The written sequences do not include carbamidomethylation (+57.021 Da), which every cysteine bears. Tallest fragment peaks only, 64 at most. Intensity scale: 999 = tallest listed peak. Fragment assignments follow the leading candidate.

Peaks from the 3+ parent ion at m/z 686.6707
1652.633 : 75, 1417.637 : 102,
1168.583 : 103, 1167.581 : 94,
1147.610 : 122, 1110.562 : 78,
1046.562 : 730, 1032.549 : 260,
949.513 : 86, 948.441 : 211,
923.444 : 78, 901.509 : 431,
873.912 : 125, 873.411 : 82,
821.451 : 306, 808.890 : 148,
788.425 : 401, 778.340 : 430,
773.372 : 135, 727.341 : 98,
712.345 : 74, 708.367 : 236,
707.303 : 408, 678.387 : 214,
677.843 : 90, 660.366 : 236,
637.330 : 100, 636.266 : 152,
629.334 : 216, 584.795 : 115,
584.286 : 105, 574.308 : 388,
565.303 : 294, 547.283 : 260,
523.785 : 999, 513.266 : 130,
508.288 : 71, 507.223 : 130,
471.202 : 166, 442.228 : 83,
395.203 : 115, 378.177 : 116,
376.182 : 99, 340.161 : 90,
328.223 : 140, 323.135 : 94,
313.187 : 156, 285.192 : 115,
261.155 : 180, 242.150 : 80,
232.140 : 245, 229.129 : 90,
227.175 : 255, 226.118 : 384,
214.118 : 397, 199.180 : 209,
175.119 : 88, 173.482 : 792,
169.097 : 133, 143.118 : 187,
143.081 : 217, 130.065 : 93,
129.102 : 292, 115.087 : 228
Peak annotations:
261.155	y2
376.182	y3
507.223	y4
636.266	y5
707.303	y6
778.340	y7
948.441	y9
1417.637	y13
773.372	y14^2
808.890	y15^2
873.411	y16^2
143.081	b2
214.118	b3
313.187	b4
442.228	b5
513.266	b6
1110.562	b11
1167.581	b12
129.102	y1-H2O
115.087	a2
285.192	a4
242.150	internal AAV
873.912	y16^2+i
1168.583	b12+i
Candidates, best first:
1) AAAVEAKPDWAGLAAEMDNK	99%
PTMs: none; Chemical formula: C89H140N24O30S; Theoretical neutral mass: 2056.9888 Da; Precursor error: +0.7 ppm; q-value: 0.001; Neutral mass: 2056.990 Da; Order not shown by the fragments: P8-A11, N19-K20

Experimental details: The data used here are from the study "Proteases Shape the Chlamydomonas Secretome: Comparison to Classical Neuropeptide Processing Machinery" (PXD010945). Source species: Chlamydomonas reinhardtii. Conditions of this sample: material: soluble secretome of mating gametes; extract: SDS-PAGE gel slice, tryptic digest. Digestion enzyme: trypsin. Mass spectrometer: Orbitrap Fusion. Fragmentation method: HCD.